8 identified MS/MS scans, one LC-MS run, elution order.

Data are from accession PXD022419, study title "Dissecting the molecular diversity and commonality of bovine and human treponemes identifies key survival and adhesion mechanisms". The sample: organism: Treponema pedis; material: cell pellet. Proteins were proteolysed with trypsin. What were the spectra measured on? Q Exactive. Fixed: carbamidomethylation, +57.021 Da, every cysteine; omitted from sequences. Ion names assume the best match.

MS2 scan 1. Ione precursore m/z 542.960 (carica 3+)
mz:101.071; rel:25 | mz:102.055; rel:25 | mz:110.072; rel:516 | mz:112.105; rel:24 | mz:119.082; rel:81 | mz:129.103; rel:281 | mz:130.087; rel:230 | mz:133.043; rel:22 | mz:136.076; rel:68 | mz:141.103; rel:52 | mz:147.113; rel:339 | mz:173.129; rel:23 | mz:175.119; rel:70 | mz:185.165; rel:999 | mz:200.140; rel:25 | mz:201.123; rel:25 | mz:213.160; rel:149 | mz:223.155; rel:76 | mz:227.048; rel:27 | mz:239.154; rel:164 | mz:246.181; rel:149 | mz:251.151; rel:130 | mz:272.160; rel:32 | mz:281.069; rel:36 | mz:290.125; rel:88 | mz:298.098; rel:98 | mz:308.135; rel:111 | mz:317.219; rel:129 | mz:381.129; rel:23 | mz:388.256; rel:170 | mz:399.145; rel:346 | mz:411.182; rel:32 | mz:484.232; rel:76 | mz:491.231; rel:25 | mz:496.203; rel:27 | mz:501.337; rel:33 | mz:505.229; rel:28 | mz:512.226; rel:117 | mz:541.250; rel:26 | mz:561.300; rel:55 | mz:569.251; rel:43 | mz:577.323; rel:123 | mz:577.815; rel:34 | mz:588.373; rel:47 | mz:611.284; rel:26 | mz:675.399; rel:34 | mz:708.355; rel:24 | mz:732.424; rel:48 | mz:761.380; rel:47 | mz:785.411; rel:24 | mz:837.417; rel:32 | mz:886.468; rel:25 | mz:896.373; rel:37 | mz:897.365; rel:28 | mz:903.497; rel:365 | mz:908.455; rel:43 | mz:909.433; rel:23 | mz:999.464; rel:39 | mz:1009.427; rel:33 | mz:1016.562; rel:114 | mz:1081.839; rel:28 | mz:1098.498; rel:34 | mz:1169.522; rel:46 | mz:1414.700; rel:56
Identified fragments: 147.113 is y1 +K; 246.181 is y2 +V; 317.219 is y3 +A; 388.256 is y4 +A; 501.337 is y5 +L; 588.373 is y6 +S; 675.399 is y7 +S; 732.424 is y8 +G; 903.497 is y10 +GN; 1016.562 is y11 +L; 577.323 is y12++ +H; 1414.700 is y14 +TC; 213.160 is b2 +VI; 129.103 is y1-H2O; 130.087 is y1-NH3; 886.468 is y10-NH3; 185.165 is a2; 173.129 is internal-SL-CO; 201.123 is internal-SL; 223.155 is internal-HL-CO; 251.151 is internal-HL; 272.160 is internal-SLA; 298.098 is internal-CH; 399.145 is internal-TCH; 411.182 is internal-CHL; 512.226 is internal-ITCH; 110.072 is H immonium; 133.043 is C(cam) immonium
Match: VITCHLGNGSSLAAVK (0.99)

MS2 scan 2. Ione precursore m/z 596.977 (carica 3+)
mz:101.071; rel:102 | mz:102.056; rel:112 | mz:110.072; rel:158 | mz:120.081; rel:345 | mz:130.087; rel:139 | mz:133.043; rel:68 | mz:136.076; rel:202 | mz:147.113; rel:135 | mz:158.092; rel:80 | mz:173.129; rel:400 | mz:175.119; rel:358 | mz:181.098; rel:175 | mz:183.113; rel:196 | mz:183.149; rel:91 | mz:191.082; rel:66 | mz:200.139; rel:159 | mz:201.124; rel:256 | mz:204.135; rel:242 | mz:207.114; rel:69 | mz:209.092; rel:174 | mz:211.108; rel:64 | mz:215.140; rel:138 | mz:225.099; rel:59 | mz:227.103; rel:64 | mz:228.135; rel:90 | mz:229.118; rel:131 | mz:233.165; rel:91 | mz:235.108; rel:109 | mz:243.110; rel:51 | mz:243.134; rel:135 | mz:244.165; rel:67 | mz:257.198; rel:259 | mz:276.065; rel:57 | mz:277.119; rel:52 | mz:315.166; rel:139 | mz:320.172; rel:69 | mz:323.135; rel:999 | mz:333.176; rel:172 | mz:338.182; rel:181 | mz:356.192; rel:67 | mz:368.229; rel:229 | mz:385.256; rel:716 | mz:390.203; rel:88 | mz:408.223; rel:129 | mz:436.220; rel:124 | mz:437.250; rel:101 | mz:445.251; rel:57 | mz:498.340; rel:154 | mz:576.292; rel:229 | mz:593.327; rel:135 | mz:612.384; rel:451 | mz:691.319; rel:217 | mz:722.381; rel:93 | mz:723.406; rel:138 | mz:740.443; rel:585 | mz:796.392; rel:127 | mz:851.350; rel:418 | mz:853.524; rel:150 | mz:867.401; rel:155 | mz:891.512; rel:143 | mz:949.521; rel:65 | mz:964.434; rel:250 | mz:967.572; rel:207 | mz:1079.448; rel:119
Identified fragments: 147.113 is y1 +K; 204.135 is y2 +G; 333.176 is y3 +E; 593.327 is y5 +FI; 722.381 is y6 +E; 201.124 is b2 +IS; 338.182 is b3 +H; 437.250 is b4 +V; 796.392 is b9; 130.087 is y1-NH3; 315.166 is y3-H2O; 183.113 is b2-H2O; 320.172 is b3-H2O; 173.129 is a2; 243.110 is internal-GGGA; 390.203 is internal-LEF; 102.056 is E immonium; 110.072 is H immonium; 120.081 is F immonium
Match: ISHVSTGGGASLEFIEGK (0.99)
Probable second peptide in the scan: EPNLQNIPIR (2+, m/z 597.34): 175.119 is y1; 227.103 is b2; 385.256 is y3; 498.340 is y4; 612.384 is y5; 740.443 is y6; 853.524 is y7; 967.572 is y8

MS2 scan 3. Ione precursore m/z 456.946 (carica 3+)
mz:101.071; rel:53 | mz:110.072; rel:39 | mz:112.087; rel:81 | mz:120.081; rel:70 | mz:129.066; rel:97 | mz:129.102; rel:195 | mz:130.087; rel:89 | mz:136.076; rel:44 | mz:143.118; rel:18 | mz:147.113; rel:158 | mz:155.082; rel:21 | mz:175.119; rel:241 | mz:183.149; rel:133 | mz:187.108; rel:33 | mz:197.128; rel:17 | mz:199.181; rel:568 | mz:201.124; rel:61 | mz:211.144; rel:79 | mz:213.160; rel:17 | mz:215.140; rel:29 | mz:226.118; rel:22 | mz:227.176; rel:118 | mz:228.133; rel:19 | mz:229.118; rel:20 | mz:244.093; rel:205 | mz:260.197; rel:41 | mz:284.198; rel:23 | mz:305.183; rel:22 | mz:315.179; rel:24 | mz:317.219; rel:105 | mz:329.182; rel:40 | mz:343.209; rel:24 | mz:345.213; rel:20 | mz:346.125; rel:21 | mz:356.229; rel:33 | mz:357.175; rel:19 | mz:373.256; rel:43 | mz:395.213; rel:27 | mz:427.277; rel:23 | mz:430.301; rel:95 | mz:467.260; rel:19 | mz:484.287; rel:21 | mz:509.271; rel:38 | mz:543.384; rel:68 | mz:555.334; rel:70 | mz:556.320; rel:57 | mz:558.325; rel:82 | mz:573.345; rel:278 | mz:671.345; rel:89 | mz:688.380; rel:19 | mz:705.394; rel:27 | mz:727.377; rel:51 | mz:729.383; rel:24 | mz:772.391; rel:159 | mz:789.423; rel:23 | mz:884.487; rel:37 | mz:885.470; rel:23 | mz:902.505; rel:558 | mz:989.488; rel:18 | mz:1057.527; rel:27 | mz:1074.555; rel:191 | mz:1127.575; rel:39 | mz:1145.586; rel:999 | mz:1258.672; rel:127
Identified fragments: 147.113 is y1 +K; 260.197 is y2 +L; 317.219 is y3 +G; 430.301 is y4 +I; 543.384 is y5 +L; 356.229 is b3 +KNI; 484.287 is b4 +Q; 727.377 is b7 +AGD; 129.102 is y1-H2O; 130.087 is y1-NH3; 226.118 is b2-NH3; 467.260 is b4-NH3; 101.071 is Q immonium
Match: KNIQAGDVLIGLK (0.90)
Probable second peptide in the scan: LIAGDLTDELRR (3+, m/z 457.93): 175.119 is y1; 227.176 is b2; 573.345 is y4; 789.423 is y6; 902.505 is y7; 1074.555 is y9; 1145.586 is y10; 1258.672 is y11

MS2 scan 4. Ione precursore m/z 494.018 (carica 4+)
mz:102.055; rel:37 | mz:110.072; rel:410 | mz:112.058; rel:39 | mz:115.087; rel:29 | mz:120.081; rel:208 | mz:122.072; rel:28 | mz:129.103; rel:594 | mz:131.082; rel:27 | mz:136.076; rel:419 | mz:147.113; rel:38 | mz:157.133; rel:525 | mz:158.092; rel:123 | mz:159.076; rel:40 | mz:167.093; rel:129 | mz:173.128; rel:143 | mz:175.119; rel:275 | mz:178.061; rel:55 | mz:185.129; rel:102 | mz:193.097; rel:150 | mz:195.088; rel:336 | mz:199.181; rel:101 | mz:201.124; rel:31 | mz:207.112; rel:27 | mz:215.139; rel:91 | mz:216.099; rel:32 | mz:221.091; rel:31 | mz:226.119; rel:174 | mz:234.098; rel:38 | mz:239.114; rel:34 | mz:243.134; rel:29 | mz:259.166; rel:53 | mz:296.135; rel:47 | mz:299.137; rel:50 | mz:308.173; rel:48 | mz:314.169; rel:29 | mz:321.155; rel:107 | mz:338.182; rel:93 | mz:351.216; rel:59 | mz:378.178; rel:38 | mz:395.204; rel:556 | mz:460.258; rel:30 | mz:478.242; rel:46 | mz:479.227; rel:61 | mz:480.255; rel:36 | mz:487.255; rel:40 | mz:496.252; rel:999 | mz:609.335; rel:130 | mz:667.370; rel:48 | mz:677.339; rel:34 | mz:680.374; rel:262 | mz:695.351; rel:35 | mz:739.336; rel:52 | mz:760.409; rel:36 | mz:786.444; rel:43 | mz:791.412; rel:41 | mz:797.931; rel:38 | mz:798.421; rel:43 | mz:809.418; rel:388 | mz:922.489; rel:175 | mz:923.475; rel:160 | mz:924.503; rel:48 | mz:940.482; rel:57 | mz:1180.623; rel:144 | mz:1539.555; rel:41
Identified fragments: 175.119 is y1 +R; 338.182 is y2 +Y; 395.204 is y3 +G; 496.252 is y4 +T; 609.335 is y5 +I; 680.374 is y6 +A; 809.418 is y7 +E; 797.931 is y15++; 185.129 is b2 +AL; 480.255 is b5 +GHT; 695.351 is b8 +GGT; 158.092 is y1-NH3; 321.155 is y2-NH3; 378.178 is y3-NH3; 478.242 is y4-H2O; 479.227 is y4-NH3; 791.412 is y7-H2O; 677.339 is b8-H2O; 157.133 is a2; 131.082 is internal-TG-CO; 159.076 is internal-TG; 167.093 is internal-GH-CO; 193.097 is internal-GY-CO; 195.088 is internal-GH; 215.139 is internal-TL; 216.099 is internal-TGG; 221.091 is internal-GY; 239.114 is internal-HT; 243.134 is internal-LE; 296.135 is internal-GHT; 308.173 is internal-LGH; 314.169 is internal-LEA; 102.055 is E immonium; 110.072 is H immonium; 136.076 is Y immonium
Match: ALGHTGGTLDKLEAITGYR (0.99)

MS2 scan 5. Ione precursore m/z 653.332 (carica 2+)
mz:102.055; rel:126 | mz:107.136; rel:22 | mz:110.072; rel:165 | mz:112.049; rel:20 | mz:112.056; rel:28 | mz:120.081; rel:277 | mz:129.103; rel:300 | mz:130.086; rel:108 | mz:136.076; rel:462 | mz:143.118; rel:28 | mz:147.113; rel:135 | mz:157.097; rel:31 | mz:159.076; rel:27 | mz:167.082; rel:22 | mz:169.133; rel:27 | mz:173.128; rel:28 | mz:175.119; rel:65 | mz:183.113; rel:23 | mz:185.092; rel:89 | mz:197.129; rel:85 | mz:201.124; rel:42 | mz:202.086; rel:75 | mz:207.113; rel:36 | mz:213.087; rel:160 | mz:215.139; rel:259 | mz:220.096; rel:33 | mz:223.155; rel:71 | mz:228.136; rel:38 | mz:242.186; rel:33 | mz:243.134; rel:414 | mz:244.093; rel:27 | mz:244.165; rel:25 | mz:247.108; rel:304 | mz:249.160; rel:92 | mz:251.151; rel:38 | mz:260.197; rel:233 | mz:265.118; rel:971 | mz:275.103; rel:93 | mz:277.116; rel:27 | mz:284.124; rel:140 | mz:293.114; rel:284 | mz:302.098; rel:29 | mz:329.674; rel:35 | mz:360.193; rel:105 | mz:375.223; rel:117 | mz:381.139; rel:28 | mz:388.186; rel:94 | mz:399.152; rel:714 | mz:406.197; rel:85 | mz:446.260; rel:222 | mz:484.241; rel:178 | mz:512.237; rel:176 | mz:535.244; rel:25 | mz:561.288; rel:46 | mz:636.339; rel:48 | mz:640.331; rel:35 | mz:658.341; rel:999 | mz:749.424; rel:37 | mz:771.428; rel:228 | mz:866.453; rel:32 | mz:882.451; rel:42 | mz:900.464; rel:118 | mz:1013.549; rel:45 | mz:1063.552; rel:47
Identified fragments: 147.113 is y1 +K; 260.197 is y2 +L; 375.223 is y3 +D; 446.260 is y4 +A; 561.288 is y5 +D; 658.341 is y6 +P; 329.674 is y6++; 771.428 is y7 +I; 900.464 is y8 +E; 1013.549 is y9 +I; 293.114 is b2 +EY; 406.197 is b3 +I; 535.244 is b4 +E; 129.103 is y1-H2O; 130.086 is y1-NH3; 242.186 is y2-H2O; 640.331 is y6-H2O; 882.451 is y8-H2O; 275.103 is b2-H2O; 388.186 is b3-H2O; 102.055 is a1; 265.118 is a2; 185.092 is internal-PD-CO; 213.087 is internal-PD; 215.139 is internal-IE-CO; 243.134 is internal-IE; 284.124 is internal-PDA; 302.098 is internal-DAD; 399.152 is internal-PDAD; 512.237 is internal-PDADL; 136.076 is Y immonium
Match: EYIEIPDADLK (0.99)

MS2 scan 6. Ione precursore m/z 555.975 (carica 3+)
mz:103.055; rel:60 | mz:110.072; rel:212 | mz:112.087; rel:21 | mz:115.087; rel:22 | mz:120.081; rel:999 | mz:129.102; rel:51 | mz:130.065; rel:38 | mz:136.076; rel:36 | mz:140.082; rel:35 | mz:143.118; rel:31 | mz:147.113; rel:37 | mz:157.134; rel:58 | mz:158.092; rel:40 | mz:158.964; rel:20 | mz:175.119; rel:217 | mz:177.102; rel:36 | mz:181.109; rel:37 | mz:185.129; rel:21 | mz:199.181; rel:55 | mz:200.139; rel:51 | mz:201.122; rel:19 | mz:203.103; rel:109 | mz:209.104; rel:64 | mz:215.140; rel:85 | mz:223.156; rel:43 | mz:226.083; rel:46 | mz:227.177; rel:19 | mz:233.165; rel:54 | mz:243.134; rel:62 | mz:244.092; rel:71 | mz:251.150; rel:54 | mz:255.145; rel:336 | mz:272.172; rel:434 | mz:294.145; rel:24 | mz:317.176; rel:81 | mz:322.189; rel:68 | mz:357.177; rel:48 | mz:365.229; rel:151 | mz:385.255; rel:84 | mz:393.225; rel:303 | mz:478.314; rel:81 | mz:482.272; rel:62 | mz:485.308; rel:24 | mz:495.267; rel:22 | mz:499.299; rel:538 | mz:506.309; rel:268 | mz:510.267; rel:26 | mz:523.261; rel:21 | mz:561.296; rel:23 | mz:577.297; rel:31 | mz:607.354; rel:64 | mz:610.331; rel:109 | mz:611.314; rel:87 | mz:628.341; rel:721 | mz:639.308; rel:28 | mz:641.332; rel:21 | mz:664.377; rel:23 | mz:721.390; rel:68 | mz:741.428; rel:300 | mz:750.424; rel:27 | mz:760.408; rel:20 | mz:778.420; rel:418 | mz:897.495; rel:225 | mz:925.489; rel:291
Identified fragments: 175.119 is y1 +R; 272.172 is y2 +P; 385.255 is y3 +I; 499.299 is y4 +N; 628.341 is y5 +E; 741.428 is y6 +L; 185.129 is b2 +AL; 393.225 is b4 +AH; 506.309 is b5 +I; 607.354 is b6 +T; 664.377 is b7 +G; 778.420 is b9 +GG; 925.489 is b10 +F; 641.332 is b13++ +LEN; 158.092 is y1-NH3; 255.145 is y2-NH3; 482.272 is y4-NH3; 610.331 is y5-H2O; 611.314 is y5-NH3; 760.408 is b9-H2O; 157.134 is a2; 365.229 is a4; 478.314 is a5; 750.424 is a9; 897.495 is a10; 181.109 is internal-AH-CO; 209.104 is internal-AH; 215.140 is internal-IT; 223.156 is internal-HI-CO; 226.083 is internal-EN-H2O; 243.134 is internal-LE; 244.092 is internal-EN; 251.150 is internal-HI; 322.189 is internal-LAH; 357.177 is internal-LEN; 110.072 is H immonium; 112.087 is R-NH3 immonium; 120.081 is F immonium
Match: ALAHITGGGFLENIPR (0.99)

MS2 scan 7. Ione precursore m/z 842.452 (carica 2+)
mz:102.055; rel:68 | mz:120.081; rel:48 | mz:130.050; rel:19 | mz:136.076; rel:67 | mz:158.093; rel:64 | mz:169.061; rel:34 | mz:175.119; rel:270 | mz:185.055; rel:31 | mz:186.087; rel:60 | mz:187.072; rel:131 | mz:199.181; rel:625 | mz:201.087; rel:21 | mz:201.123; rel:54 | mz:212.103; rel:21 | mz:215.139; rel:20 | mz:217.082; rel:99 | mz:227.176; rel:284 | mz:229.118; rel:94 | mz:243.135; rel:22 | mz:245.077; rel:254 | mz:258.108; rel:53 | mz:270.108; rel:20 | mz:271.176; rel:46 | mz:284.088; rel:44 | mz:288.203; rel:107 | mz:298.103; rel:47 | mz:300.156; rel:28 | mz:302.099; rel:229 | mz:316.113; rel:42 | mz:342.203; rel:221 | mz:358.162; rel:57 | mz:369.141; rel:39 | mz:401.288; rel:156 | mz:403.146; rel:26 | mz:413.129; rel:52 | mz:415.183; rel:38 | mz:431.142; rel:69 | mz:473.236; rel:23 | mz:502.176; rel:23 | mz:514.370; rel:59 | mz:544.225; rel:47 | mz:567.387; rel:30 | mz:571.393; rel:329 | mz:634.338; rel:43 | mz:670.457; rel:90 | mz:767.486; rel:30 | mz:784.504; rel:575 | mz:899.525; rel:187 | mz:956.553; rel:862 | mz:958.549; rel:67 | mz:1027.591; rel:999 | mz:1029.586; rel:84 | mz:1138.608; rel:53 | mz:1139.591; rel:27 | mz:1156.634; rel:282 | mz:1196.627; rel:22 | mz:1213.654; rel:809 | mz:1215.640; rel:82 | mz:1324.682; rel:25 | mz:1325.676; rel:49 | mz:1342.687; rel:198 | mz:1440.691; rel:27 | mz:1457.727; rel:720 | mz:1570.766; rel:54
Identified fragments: 175.119 is y1 +R; 288.203 is y2 +L; 401.288 is y3 +L; 514.370 is y4 +L; 571.393 is y5 +G; 670.457 is y6 +V; 784.504 is y7 +N; 899.525 is y8 +D; 956.553 is y9 +G; 1027.591 is y10 +A; 1156.634 is y11 +E; 1213.654 is y12 +G; 1342.687 is y13 +E; 1457.727 is y14 +D; 227.176 is b2 +LL; 342.203 is b3 +D; 158.093 is y1-NH3; 271.176 is y2-NH3; 1196.627 is y12-NH3; 1324.682 is y13-H2O; 1325.676 is y13-NH3; 1440.691 is y14-NH3; 199.181 is a2; 169.061 is internal-EG-H2O; 187.072 is internal-EG; 201.087 is internal-EA; 201.123 is internal-LD-CO; 217.082 is internal-DE-CO; 229.118 is internal-LD; 245.077 is internal-DE; 258.108 is internal-GEA; 284.088 is internal-DEG-H2O; 298.103 is internal-EGE-H2O; 302.099 is internal-DEG; 316.113 is internal-EGE; 358.162 is internal-LDE; 415.183 is internal-LDEG; 431.142 is internal-DEGE; 102.055 is E immonium
Match: LLDEGEAGDNVGLLLR (0.99)

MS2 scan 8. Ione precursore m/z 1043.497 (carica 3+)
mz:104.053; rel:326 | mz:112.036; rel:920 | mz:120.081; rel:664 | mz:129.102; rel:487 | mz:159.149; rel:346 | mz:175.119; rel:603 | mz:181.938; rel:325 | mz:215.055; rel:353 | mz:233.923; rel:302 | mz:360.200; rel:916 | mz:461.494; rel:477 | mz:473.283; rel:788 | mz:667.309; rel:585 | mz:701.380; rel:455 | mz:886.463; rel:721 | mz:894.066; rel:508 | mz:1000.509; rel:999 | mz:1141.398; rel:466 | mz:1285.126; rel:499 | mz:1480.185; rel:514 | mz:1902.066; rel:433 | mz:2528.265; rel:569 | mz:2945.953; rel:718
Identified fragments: 175.119 is y1 +R; 360.200 is y3 +AN; 473.283 is y4 +I; 1000.509 is y9; 667.309 is b5; 104.053 is M immonium; 120.081 is F immonium
Match: FDKEFVVDMIQGGAGTSTNMNANEVIANR (0.90)